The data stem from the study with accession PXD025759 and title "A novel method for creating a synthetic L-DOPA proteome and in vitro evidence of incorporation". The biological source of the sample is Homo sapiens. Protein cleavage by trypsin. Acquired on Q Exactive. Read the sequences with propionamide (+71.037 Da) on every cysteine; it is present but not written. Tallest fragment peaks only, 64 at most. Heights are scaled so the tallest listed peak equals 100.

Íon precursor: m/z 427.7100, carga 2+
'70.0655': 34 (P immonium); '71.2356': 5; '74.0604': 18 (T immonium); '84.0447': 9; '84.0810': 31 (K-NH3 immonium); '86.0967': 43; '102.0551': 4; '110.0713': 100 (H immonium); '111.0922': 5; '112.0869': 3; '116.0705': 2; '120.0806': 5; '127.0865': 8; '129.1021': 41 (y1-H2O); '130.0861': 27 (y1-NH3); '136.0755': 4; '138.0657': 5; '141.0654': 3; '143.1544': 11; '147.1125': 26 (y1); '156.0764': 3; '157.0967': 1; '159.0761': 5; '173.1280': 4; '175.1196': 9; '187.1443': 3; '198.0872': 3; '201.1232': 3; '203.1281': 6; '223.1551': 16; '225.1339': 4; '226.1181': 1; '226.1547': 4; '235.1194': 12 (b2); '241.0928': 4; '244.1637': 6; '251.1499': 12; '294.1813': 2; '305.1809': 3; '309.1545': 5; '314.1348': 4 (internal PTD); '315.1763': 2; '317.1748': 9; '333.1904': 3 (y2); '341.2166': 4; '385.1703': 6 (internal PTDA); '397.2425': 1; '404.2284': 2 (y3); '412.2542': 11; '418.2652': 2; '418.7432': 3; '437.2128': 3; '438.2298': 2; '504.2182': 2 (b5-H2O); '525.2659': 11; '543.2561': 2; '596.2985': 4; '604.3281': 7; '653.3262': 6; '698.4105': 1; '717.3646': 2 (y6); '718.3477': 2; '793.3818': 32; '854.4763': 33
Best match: HPTDAWK (more likely than not)
Precursor neutral mass: 853.405 Da